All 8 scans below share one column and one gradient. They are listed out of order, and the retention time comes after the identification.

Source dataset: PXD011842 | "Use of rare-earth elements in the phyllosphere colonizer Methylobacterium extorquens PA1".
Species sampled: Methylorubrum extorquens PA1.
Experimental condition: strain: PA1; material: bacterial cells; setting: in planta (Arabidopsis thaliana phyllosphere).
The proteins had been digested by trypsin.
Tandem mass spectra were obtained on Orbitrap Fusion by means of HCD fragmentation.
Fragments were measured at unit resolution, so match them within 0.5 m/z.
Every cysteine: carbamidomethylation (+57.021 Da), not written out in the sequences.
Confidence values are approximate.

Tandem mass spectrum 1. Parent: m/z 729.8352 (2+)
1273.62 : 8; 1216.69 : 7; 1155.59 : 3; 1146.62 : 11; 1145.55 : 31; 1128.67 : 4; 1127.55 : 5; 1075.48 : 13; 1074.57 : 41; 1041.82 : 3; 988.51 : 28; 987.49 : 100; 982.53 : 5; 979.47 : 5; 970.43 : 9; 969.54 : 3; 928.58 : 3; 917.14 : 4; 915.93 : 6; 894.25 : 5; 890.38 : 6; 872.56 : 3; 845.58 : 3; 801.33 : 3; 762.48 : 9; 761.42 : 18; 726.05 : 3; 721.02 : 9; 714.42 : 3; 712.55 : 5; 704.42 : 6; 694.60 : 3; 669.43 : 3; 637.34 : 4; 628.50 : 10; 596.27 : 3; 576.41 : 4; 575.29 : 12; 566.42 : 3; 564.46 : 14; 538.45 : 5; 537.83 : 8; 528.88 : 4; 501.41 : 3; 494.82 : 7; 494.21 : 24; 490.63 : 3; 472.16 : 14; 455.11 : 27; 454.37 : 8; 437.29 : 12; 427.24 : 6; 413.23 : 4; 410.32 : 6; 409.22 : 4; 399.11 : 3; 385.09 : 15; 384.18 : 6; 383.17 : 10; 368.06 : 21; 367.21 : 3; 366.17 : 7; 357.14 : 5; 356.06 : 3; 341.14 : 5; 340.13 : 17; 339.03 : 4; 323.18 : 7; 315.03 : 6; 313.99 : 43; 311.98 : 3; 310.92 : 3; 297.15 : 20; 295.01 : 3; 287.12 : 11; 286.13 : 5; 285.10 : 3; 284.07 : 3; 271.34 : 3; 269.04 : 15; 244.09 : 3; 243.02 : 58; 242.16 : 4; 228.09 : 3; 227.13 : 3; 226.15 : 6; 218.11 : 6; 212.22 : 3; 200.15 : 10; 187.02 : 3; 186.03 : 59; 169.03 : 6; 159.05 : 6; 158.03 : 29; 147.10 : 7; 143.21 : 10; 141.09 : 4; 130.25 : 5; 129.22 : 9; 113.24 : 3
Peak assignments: 147.10 is y(1) +K; 218.11 is y(2) +A; 575.29 is y(5) +GNW; 704.42 is y(6) +E; 761.42 is y(7) +G; 890.38 is y(8) +E; 987.49 is y(9) +P; 494.21 is y(9) 2+; 1074.57 is y(10) +S; 1145.55 is y(11) +A; 1273.62 is y(13) +GA; 186.03 is b(2) +NA; 243.02 is b(3) +G; 313.99 is b(4) +A; 385.09 is b(5) +A; 472.16 is b(6) +S; 129.22 is y(1)-H2O; 200.15 is y(2)-H2O; 970.43 is y(9)-NH3; 1127.55 is y(11)-H2O; 564.46 is y(11)-H2O 2+; 628.50 is y(13)-H2O 2+; 169.03 is b(2)-NH3; 226.15 is b(3)-NH3; 297.15 is b(4)-NH3; 368.06 is b(5)-NH3; 455.11 is b(6)-NH3; 158.03 is a(2); 286.13 is a(4); 357.14 is a(5); 721.02 is precursor-H2O 2+; 576.41 is y(5) iso1; 762.48 is y(7) iso1; 988.51 is y(9) iso1; 1075.48 is y(10) iso1; 1128.67 is y(11)-H2O iso1; 1146.62 is y(11) iso1
Ranking:
1) NAGAASPEGEGNWAK (confident)
RT: 28.5 min

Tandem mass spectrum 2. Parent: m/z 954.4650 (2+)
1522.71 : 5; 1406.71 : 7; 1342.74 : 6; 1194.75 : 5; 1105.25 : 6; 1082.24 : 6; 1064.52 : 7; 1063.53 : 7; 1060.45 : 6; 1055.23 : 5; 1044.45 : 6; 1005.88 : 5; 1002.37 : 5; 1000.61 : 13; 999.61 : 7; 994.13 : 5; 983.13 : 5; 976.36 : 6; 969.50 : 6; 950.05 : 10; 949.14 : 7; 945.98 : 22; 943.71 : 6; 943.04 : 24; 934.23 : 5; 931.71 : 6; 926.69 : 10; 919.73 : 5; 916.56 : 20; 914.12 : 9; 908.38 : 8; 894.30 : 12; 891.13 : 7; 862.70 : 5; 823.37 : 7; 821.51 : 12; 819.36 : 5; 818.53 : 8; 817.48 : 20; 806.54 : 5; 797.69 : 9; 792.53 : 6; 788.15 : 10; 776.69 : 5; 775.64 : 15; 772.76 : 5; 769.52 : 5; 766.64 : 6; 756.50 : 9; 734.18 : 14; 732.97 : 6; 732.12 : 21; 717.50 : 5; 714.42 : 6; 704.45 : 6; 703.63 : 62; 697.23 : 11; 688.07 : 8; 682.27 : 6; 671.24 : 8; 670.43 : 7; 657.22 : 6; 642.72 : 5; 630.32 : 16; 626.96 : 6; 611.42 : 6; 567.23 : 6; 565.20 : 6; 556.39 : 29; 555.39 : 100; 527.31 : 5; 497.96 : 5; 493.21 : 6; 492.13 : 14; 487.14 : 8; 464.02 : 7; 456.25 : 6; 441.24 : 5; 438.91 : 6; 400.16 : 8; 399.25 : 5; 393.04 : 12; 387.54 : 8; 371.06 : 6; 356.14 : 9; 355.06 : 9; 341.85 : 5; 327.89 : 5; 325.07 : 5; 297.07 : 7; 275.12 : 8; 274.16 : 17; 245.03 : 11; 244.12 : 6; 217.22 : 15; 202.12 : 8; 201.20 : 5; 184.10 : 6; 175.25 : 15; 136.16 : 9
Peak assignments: 175.25 is y(1) +R; 274.16 is y(2) +V; 555.39 is y(5) +PAL; 670.43 is y(6) +D; 817.48 is y(7) +F; 916.56 is y(8) +V; 1194.75 is y(10) +MM[+15.9949]; 703.63 is y(13) 2+ +PGG; 732.12 is y(14) 2+ +G; 775.64 is y(15) 2+ +S; 245.03 is b(2) +ML; 657.22 is b(7); 714.42 is b(8) +G; 441.24 is y(4)-NH3; 697.23 is b(8)-NH3; 217.22 is a(2); 556.39 is y(5) iso1; 818.53 is y(7) iso1
Ranking:
1) MLNSGPGGMM[+15.9949]VFDPALVR (probable)
2) MLNSGPGGM[+15.9949]MVFDPALVR (unlikely)
RT: 79.2 min

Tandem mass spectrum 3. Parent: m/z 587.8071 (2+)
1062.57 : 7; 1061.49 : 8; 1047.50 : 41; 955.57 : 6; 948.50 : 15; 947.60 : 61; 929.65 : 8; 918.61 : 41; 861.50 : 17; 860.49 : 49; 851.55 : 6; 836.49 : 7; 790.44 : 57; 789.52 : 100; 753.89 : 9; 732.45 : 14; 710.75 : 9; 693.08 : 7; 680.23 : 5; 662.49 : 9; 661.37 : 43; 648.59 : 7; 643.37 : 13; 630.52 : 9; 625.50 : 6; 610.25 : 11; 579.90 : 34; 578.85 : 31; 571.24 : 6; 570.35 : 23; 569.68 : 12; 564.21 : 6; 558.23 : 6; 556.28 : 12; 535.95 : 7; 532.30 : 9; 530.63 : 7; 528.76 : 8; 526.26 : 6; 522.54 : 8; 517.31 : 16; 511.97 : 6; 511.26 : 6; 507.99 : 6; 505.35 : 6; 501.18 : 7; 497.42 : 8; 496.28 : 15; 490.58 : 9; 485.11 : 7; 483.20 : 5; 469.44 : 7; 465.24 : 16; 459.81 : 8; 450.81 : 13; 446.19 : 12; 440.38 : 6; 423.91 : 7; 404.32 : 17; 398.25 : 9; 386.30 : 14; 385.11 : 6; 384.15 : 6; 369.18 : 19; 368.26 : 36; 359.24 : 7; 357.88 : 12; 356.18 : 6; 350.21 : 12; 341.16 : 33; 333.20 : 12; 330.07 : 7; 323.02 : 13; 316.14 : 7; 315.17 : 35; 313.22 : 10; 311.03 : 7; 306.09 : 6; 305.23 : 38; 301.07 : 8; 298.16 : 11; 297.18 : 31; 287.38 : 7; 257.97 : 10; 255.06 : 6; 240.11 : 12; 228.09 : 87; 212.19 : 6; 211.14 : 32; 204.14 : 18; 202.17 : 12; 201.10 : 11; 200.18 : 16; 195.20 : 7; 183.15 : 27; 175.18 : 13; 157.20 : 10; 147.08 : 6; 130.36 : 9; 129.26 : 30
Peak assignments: 147.08 is y(1) +K; 204.14 is y(2) +G; 305.23 is y(3) +T; 404.32 is y(4) +V; 532.30 is y(5) +Q; 661.37 is y(6) +E; 732.45 is y(7) +A; 789.52 is y(8) +G; 860.49 is y(9) +A; 947.60 is y(10) +S; 1061.49 is y(11) +N; 228.09 is b(2) +LN; 315.17 is b(3) +S; 643.37 is b(7); 211.14 is b(2)-NH3; 297.18 is b(3)-H2O; 368.26 is b(4)-H2O; 496.28 is b(6)-H2O; 200.18 is a(2); 386.30 is b(4) or y(4)-H2O; 578.85 is precursor-H2O 2+; 662.49 is y(6) iso1; 790.44 is y(8) iso1; 861.50 is y(9) iso1; 948.50 is y(10) iso1; 1062.57 is y(11) iso1
Ranking:
1) LNSAGAEQVTGK (confident)
RT: 19.5 min

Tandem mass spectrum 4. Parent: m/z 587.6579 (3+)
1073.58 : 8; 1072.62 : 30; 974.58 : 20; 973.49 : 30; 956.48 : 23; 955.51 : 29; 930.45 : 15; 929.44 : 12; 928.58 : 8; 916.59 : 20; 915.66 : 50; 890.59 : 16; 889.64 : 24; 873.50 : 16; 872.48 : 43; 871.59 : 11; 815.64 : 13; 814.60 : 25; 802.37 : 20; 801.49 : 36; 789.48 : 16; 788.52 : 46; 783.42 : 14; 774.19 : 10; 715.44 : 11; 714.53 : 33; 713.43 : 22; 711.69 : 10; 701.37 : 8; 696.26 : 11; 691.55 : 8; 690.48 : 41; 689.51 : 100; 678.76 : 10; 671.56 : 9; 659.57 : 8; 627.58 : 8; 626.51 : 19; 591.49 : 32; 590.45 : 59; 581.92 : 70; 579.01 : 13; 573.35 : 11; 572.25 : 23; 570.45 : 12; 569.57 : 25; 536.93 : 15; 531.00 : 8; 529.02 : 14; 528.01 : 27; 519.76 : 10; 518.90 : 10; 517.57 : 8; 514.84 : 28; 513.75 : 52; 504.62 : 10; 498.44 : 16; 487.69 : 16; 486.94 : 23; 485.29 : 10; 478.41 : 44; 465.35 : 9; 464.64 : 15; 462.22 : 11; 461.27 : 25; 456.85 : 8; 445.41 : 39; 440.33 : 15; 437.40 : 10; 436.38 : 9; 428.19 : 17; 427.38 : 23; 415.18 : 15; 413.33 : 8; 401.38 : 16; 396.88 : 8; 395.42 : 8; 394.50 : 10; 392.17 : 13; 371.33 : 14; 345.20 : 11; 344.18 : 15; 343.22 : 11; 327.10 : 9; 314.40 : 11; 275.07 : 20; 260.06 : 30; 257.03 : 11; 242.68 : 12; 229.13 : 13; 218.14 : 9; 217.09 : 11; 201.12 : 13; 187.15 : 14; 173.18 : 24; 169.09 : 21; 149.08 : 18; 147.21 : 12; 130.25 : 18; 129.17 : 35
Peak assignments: 147.21 is y(1) +K; 590.45 is y(5); 689.51 is y(6) +V; 788.52 is y(7) +V; 889.64 is y(8) +T; 445.41 is y(8) 2+; 774.19 is y(14) 2+; 371.33 is b(3) +TIR; 714.53 is b(6) +PMD; 801.49 is b(7) +S; 401.38 is b(7) 2+; 872.48 is b(8) +A; 973.49 is b(9) +T; 1072.62 is b(10) +V; 536.93 is b(10) 2+; 129.17 is y(1)-H2O; 783.42 is b(7)-H2O; 955.51 is b(9)-H2O; 478.41 is b(9)-H2O 2+; 690.48 is y(6) iso1; 715.44 is b(6) iso1; 789.48 is y(7) iso1; 802.37 is b(7) iso1; 873.50 is b(8) iso1; 890.59 is y(8) iso1; 974.58 is b(9) iso1; 1073.58 is b(10) iso1
Ranking:
1) TIRPMDSATVVESVKK (confident)
RT: 36.9 min

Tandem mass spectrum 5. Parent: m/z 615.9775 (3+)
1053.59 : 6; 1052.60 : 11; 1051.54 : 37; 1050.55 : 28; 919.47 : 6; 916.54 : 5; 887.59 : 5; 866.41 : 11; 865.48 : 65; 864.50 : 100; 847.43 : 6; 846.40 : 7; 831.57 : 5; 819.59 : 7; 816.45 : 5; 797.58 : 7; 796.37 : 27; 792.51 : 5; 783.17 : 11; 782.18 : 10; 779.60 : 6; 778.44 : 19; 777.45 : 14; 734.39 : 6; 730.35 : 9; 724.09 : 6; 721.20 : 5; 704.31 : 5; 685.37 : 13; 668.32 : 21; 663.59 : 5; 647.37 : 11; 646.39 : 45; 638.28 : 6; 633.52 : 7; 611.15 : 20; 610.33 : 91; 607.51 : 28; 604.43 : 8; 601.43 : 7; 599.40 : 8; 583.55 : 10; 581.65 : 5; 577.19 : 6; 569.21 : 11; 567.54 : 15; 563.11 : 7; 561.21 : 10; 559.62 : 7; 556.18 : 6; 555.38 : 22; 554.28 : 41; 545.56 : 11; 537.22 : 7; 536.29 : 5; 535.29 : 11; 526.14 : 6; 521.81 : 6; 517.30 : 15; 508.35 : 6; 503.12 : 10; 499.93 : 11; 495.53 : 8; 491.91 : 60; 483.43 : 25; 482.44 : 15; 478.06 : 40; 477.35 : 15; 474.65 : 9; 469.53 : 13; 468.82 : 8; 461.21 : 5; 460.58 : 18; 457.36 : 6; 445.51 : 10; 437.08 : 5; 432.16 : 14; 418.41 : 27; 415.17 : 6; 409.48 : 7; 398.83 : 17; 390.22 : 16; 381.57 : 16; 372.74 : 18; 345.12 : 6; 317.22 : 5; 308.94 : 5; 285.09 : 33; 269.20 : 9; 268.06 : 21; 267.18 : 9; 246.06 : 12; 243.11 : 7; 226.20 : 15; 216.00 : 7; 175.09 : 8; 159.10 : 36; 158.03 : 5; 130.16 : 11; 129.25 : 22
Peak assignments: 175.09 is y(1) +R; 246.06 is y(2) +A; 432.16 is y(3) +W; 646.39 is y(5) +TI; 777.45 is y(6) +M; 864.50 is y(7) +S; 1050.55 is y(8) +W; 704.31 is y(11) 2+ +DNK; 285.09 is b(2) +QR; 554.28 is b(5) +PGD; 668.32 is b(6) +N; 796.37 is b(7) +K; 398.83 is b(7) 2+; 491.91 is b(8) 2+ +W; 535.29 is b(9) 2+ +S; 846.40 is y(7)-H2O; 267.18 is b(2)-H2O; 537.22 is b(5)-NH3; 778.44 is b(7)-H2O; 1051.54 is b(9)-H2O; 610.33 is precursor-H2O 3+; 159.10 is immonium W; 647.37 is y(5) iso1; 779.60 is b(7)-H2O iso1; 865.48 is y(7) iso1; 1052.60 is b(9)-H2O iso1
Ranking:
1) QRPGDNKWSMTIWAR (confident)
RT: 50.4 min

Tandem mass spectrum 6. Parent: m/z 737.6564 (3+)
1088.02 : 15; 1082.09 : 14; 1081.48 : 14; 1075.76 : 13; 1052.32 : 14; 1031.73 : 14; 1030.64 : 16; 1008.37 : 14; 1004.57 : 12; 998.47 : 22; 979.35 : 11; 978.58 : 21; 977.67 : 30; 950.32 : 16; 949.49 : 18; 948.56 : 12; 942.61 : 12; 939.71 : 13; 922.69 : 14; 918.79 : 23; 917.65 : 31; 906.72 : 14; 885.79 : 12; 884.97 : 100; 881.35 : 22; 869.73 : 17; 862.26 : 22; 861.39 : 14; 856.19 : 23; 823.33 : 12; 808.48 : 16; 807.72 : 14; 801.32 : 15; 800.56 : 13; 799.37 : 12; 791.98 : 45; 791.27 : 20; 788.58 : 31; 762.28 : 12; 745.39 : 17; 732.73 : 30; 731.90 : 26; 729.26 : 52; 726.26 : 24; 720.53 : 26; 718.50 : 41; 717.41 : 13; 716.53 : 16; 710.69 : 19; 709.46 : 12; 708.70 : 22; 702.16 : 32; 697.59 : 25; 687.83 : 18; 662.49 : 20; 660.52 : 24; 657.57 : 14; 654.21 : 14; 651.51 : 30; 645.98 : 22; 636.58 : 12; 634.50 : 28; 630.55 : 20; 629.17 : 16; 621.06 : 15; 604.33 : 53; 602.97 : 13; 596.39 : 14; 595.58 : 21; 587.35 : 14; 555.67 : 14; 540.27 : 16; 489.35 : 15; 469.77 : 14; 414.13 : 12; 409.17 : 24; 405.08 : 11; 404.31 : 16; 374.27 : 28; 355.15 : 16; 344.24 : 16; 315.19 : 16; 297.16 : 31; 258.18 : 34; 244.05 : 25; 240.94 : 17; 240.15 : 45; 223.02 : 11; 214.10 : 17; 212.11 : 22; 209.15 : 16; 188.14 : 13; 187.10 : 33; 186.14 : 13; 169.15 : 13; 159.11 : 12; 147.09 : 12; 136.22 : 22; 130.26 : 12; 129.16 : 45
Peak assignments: 374.27 is y(3) +AKR; 489.35 is y(4) +D; 604.33 is y(5) +D; 717.41 is y(6) +L; 788.58 is y(7) +A; 917.65 is y(8) +E; 1030.64 is y(9) +L; 660.52 is y(11) 2+ +EC; 856.19 is y(14) 2+ +EFD; 977.67 is y(17) 2+ +GEG; 258.18 is b(2) +EQ; 315.19 is b(3) +G; 240.15 is b(2)-H2O; 297.16 is b(3)-H2O; 918.79 is y(8) iso1; 1031.73 is y(9) iso1
Ranking:
1) EQGEGEFDECLEALDDAKR (confident)
RT: 61.9 min

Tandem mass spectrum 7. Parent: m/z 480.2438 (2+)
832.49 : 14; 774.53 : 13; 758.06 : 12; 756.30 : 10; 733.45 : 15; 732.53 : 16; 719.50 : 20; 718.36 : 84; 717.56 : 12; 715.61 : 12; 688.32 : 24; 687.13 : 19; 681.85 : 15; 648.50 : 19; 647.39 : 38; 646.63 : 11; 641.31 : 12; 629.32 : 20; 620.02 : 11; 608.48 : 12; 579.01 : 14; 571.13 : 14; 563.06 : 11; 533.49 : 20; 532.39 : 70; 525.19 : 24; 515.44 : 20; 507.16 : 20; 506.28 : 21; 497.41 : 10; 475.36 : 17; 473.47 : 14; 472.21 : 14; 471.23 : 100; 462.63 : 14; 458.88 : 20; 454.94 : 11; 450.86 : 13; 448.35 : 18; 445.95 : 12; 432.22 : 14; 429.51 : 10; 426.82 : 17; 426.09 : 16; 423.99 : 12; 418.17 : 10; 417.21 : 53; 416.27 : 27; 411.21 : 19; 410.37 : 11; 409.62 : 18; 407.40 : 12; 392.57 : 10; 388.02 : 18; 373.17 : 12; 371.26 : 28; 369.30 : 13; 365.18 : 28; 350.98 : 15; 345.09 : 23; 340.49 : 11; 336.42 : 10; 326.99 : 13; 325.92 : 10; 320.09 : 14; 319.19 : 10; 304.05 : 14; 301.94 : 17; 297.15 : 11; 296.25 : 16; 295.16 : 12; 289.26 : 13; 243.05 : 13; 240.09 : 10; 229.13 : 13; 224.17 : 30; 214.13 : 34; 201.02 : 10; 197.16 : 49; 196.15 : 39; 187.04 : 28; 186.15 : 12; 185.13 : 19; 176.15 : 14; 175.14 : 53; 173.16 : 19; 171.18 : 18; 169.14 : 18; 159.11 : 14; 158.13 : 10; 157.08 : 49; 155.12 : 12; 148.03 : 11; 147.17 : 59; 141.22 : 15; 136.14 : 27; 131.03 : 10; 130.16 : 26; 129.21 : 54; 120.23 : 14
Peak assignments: 175.14 is y(1) +R; 304.05 is y(2) +E; 417.21 is y(3) +L; 532.39 is y(4) +D; 647.39 is y(5) +D; 718.36 is y(6) +A; 157.08 is y(1)-H2O; 224.17 is b(2)-H2O; 295.16 is b(3)-H2O; 296.25 is b(3)-NH3; 214.13 is a(2); 471.23 is precursor-H2O 2+; 418.17 is y(3) iso1; 533.49 is y(4) iso1; 648.50 is y(5) iso1; 719.50 is y(6) iso1
Ranking:
1) QLADDLER (confident)
RT: 32.5 min

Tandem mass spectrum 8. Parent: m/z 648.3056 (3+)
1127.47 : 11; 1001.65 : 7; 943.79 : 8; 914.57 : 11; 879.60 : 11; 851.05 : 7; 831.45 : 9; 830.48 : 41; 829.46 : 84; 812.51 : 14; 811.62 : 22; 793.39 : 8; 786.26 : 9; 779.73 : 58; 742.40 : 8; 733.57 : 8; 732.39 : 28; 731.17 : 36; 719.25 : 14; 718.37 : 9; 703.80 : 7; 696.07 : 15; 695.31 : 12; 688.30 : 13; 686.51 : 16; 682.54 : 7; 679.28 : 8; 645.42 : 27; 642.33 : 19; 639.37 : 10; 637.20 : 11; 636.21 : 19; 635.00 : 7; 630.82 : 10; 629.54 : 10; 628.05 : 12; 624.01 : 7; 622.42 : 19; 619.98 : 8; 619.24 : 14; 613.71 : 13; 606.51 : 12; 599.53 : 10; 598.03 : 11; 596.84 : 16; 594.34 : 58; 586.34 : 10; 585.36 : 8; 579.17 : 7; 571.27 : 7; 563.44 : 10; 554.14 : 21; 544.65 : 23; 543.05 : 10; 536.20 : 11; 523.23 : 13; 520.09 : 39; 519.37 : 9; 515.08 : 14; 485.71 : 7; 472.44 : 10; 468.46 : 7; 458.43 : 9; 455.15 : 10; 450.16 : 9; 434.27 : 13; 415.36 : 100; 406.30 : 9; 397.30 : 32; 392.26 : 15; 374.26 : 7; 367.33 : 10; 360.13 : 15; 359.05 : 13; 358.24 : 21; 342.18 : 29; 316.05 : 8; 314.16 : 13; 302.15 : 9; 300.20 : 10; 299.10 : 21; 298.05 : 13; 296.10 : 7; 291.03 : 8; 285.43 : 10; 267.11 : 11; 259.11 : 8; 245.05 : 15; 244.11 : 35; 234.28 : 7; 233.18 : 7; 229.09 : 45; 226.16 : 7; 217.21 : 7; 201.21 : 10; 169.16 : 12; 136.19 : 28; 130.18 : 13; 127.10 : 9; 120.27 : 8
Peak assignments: 244.11 is y(2) +PK; 358.24 is y(3) +N; 645.42 is y(5) +TW; 732.39 is y(6) +S; 829.46 is y(7) +P; 415.36 is y(7) 2+; 229.09 is b(2) +LD; 342.18 is b(3) +L; 606.51 is b(11) 2+; 793.39 is b(14) 2+ +STW; 226.16 is y(2)-H2O; 472.44 is y(8) 2+ or b(8) 2+; 642.33 is precursor-H2O 3+; 136.19 is immonium Y; 733.57 is y(6) iso1; 830.48 is y(7) iso1
Ranking:
1) LDLMYYGSGNPSTWNPK (confident)
RT: 74.4 min